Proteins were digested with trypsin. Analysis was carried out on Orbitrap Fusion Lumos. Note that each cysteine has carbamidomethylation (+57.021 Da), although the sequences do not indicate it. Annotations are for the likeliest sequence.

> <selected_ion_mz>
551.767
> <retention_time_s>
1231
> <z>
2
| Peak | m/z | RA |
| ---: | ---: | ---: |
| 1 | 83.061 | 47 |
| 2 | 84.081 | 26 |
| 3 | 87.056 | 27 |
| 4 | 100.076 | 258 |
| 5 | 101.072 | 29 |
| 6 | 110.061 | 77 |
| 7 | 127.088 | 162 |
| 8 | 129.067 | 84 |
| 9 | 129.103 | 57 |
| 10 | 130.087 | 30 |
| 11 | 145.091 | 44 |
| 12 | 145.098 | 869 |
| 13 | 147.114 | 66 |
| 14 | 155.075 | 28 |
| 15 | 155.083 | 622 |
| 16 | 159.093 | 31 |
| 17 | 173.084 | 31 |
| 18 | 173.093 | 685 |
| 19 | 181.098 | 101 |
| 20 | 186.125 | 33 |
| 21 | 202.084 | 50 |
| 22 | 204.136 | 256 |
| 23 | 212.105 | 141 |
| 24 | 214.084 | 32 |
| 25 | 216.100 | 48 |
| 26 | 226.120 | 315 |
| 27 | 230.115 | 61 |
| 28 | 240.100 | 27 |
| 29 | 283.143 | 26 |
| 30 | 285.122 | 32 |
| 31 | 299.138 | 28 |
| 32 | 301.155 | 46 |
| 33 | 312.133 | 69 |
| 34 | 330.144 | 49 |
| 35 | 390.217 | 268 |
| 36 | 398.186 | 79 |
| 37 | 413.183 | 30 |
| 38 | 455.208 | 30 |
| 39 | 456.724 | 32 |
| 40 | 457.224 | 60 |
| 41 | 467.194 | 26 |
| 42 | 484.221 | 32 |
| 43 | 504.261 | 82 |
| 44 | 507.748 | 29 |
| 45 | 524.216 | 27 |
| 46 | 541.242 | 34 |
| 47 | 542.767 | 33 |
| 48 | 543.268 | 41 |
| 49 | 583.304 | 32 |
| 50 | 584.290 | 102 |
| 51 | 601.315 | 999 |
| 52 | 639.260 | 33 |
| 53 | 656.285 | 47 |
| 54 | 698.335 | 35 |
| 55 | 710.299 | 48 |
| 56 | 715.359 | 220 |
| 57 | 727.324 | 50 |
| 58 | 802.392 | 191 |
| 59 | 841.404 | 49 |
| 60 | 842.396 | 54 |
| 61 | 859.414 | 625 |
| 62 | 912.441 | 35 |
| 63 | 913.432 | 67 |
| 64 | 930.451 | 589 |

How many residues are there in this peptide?
Peptide length = 11 residues.

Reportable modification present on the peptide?
Modifications to report: none.

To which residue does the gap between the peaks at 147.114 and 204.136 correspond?
The spacing of 57.022 matches glycine (G), whose residue mass is 57.021.

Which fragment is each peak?
147.114: y1, 204.136: y2, 390.217: y3, 504.261: y4, 601.315: y5, 715.359: y6, 802.392: y7, 859.414: y8, 930.451: y9, 173.093: b2, 301.155: b4, 129.103: y1-H2O, 130.087: y1-NH3, 186.125: y2-H2O, 584.290: y5-NH3, 698.335: y6-NH3, 841.404: y8-H2O, 912.441: y9-H2O, 913.432: y9-NH3, 456.724: y9-H2O^2, 155.083: b2-H2O, 226.120: b3-H2O, 283.143: b4-H2O, 484.221: b6-H2O, 145.098: a2, 542.767: parent-H2O^2, 101.072: int AG-CO, 129.067: int AG, 202.084: int SN, 212.105: int NP, 216.100: int AGS, 230.115: int TAG, 299.138: int SNP, 330.144: int AGSN, 398.186: int PNW, 413.183: int SNPN, 455.208: int PNWG, 84.081: imm. K-NH3, 87.056: imm. N, 159.093: imm. W, 543.268: parent-H2O^2 M+1

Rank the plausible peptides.
ATAGSNPNWGK (high, 99%)

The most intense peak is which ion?
Peak m/z 601.315 -> y5: the last 5 residues (PNWGK), charge 1+.

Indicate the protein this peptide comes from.
DUF4270 domain-containing protein (CTM59_10005, A0A2M8TKG4), residues 419 to 429 (not unique: other genes encoding it, 10).

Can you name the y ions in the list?
y1, y2, y3, y4, y5, y6, y7, y8 and y9.

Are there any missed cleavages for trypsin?
Zero.